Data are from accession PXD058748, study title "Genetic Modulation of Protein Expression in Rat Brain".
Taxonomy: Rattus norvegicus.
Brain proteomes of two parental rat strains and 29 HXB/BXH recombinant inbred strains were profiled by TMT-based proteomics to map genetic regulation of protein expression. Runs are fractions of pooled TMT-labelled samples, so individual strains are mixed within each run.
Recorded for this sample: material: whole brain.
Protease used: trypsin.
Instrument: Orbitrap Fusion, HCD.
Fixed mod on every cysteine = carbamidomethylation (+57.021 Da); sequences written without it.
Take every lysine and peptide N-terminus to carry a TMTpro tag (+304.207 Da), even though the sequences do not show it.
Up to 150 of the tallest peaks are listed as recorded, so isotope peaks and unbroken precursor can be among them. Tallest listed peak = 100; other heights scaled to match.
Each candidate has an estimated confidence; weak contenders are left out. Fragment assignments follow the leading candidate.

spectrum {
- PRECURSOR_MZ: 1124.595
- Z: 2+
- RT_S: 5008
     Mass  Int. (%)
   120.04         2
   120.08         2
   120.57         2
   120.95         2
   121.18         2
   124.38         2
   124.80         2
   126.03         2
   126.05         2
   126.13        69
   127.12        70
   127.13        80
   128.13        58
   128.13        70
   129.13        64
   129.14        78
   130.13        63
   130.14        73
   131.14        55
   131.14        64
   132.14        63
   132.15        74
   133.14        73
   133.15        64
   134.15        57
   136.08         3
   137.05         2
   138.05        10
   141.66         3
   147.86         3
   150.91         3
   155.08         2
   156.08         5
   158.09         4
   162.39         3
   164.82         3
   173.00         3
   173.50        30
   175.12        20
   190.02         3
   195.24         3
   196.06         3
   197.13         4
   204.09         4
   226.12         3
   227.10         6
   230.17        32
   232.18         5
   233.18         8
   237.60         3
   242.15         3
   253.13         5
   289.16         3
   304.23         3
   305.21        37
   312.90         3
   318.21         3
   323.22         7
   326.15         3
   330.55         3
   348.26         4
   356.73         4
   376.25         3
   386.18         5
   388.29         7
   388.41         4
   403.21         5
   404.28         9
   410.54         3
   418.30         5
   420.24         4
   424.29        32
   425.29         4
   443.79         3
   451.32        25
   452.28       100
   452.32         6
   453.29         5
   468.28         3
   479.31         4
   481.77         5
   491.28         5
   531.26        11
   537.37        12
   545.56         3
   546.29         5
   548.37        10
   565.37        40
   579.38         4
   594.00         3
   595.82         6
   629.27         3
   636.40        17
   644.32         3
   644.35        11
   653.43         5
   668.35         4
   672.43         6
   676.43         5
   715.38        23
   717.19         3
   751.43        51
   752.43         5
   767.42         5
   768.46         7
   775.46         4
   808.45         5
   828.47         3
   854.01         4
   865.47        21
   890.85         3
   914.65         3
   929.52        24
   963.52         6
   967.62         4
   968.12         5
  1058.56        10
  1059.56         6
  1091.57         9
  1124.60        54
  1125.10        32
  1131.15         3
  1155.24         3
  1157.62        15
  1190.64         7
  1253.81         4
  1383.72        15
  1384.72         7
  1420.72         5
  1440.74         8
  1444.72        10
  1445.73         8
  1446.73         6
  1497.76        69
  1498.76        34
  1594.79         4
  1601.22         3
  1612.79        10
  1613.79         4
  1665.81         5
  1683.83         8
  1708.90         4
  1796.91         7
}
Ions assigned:
  175.12 y1 +R
  289.16 y2 +N
  403.21 y3 +N
  531.26 y4 +Q
  644.35 y5 +L
  715.38 y6 +A
  828.47 y7 +I
  929.52 y8 +T
  1058.56 y9 +E
  1157.62 y10 +V
  1383.72 y12 +PE
  1440.74 y13 +G
  1497.76 y14 +G
  1612.79 y15 +D
  1683.83 y16 +A
  1796.91 y17 +I
  452.28 b1 +F
  565.37 b2 +I
  636.40 b3 +A
  751.43 b4 +D
  808.45 b5 +G
  865.47 b6 +G
  1091.57 b8 +PE
  1190.64 b9 +V
  1420.72 b11 +ET
  158.09 y1-NH3
  386.18 y3-NH3
  1594.79 y15-H2O
  1665.81 y16-H2O
  424.29 a1
  537.37 a2
  1124.60 prec(2+)
  155.08 int. GP
  227.10 int. PE
  242.15 int. LQ
  120.08 imm. F
  305.21 whole tag
  126.13 reporter ion
  127.12 reporter ion
  127.13 reporter ion
  128.13 reporter ion
  128.13 reporter ion
  129.13 reporter ion
  129.14 reporter ion
  130.13 reporter ion
  130.14 reporter ion
  131.14 reporter ion
  131.14 reporter ion
  132.14 reporter ion
  132.15 reporter ion
  133.14 reporter ion
  133.15 reporter ion
  134.15 reporter ion
  425.29 a1+i
  453.29 b1+i
  752.43 b4+i
  1059.56 y9+i
  1125.10 prec(2+)+i
  1384.72 y12+i
  1498.76 y14+i
  1613.79 y15+i
Peptide call: FIADGGPEVETIALQNNR
ID confidence: very high
Modifications: only the fixed ones | Calculated mass: 2247.1820 Da | Bonds covered: 16 of 17 | Taxon: Rattus norvegicus | Measured neutral mass: 2247.175 Da